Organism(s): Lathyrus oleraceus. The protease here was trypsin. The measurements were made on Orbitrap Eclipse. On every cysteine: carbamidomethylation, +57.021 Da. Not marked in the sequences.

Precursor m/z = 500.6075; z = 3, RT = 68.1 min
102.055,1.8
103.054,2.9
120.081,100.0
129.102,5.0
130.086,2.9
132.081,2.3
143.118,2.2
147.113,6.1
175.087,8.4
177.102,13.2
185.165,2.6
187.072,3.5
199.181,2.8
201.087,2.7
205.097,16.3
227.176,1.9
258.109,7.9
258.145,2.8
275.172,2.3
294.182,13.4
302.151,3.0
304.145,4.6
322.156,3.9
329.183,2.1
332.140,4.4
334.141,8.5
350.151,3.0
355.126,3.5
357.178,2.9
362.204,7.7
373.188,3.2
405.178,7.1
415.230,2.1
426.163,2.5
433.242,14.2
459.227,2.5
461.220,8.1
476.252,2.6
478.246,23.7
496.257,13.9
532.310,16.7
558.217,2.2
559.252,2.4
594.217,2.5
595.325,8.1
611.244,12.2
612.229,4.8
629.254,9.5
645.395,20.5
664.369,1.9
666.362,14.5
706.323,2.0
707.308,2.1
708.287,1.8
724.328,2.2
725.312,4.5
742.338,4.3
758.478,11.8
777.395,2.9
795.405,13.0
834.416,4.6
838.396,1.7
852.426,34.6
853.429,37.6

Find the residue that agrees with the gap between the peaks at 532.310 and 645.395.
The interval measures 113.085 and matches leucine or isoleucine (L/I), residue mass 113.084.

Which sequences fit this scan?
EENANALILVASQK [almost certain]

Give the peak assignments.
645.395 -> y6; 532.310 -> y5; 433.242 -> y4; 611.244 -> b6-H2O; 758.478 -> y7; 629.254 -> b6; 362.204 -> y3; 147.113 -> y1; 129.102 -> y1-H2O; 612.229 -> b6-NH3; 725.312 -> b7-NH3; 742.338 -> b7; 355.126 -> b3-H2O; 130.086 -> y1-NH3; 258.145 -> y2-NH3; 426.163 -> b4-H2O; 275.172 -> y2; 724.328 -> b7-H2O; 558.217 -> b5; 415.230 -> y4-H2O; 102.055 -> a1; 838.396 -> b8-NH3

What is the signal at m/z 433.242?
At m/z 433.242: y4, corresponding to the last 4 residues (ASQK), charge 1+.

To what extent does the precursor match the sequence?
Calc. m/z 500.6070, error +1.0 ppm.

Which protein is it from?
Probable sodium/metabolite cotransporter BASS4, chloroplastic (KIW84_062931, A0A9D4W844, Pisum sativum), residues 348 to 361.

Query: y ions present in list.
y1, y2, y3, y4, y5, y6 and y7.